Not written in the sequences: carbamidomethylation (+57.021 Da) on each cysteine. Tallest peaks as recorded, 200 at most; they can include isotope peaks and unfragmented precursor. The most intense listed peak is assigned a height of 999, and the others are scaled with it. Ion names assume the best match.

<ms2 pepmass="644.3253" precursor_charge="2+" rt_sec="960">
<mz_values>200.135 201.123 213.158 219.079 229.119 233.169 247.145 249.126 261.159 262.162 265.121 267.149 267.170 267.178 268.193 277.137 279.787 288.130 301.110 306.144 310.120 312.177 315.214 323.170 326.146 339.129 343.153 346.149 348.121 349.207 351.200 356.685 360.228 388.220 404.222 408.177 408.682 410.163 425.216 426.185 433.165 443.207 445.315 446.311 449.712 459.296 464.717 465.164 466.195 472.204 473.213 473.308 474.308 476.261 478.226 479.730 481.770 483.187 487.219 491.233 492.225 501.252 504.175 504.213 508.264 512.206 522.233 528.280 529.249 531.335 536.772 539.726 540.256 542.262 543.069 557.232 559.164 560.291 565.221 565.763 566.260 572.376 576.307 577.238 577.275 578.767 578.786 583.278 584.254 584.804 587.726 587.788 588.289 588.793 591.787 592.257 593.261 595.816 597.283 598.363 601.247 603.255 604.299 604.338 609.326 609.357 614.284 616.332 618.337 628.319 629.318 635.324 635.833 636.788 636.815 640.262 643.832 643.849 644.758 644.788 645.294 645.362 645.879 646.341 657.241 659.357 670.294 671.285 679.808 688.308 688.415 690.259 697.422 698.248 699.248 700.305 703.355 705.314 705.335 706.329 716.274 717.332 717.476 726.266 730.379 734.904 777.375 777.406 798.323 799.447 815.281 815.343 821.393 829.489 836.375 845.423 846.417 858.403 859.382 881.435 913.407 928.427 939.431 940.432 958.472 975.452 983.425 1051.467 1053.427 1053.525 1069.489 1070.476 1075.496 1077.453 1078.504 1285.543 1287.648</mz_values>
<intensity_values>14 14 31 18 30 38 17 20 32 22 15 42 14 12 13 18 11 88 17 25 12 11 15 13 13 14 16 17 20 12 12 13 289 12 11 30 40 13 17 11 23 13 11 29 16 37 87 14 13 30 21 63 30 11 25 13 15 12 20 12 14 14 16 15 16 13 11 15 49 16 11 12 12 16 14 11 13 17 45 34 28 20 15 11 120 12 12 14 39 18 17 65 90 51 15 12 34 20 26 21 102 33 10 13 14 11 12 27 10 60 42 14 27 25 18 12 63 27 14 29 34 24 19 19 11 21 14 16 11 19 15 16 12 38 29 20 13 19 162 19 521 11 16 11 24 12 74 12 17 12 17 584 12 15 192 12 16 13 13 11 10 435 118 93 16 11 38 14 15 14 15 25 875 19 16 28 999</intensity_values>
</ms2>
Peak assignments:
mz,ion
213.158,b2
247.145,internal VF
261.159,internal FI
312.177,y2
360.228,b3
408.177,y6^2
445.315,a4
459.296,internal VFIV
464.717,y7^2
472.204,y3
473.308,b4
474.308,b4 M+1
504.175,internal VDEC
529.249,y8-H2O^2
572.376,b5
578.786,y9-H2O^2
587.788,y9^2
588.289,y9^2 M+1
588.793,y9^2 M+2
601.247,y4
635.324,p-H2O^2
716.274,y5
798.323,y6-NH3
815.343,y6
928.427,y7
958.472,b8-H2O
1075.496,y8
1287.648,p
Peptide: IVFIVDECHR
Probability: 99%
Modified residues: only the fixed ones
Mass error: -6.3 ppm
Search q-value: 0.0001
Protein match: Type I restriction enzyme endonuclease subunit (Amuc_1913, B2UNL0)
Protein's organism: Akkermansia muciniphila
Neutral mass: 1286.636 Da
Likely also present: GTFFMQGCNVK (2+), giving b3 306.144, y5 577.275, b5 584.254, y6 705.335, y7 836.375

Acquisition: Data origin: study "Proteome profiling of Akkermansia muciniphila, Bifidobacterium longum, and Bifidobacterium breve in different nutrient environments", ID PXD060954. The origin of the sample is Akkermansia muciniphila ATCC BAA-835. The sample: strain: ATCC BAA-835; treatment: monoculture; medium: BHI base medium; material: cell pellet; time: 24 h. The peptides result from digestion with trypsin. MS/MS acquired on timsTOF Pro.